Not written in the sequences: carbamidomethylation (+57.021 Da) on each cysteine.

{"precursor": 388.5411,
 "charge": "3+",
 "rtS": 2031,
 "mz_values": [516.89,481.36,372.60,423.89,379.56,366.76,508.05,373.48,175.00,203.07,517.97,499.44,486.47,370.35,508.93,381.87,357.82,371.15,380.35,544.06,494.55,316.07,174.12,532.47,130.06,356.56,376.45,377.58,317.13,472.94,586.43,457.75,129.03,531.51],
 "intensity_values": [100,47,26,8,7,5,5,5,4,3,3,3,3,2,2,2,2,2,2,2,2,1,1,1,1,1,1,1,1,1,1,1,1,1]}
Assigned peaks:
423.89 → y7^2
481.36 → y8^2
516.89 → y9^2
203.07 → b2
175.00 → a2
Proposed peptides:
- MADTLERVTK [very strong]
Matched intensity: 65%
Bonds covered: 3 of 9
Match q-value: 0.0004
Species: Bacillus subtilis
Neutral mass: 1162.601 Da
Residues whose order the peaks leave open: T4-K10

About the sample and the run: The sample derives from Bacillus subtilis subsp. subtilis str. 168. The sample: strain: 168 trp+; material: cells; extract: Lys-C digest; method: LTQ Orbitrap Elite, CID. The experiment used CID for fragmentation. Expect fragment mass errors of up to 0.5 m/z.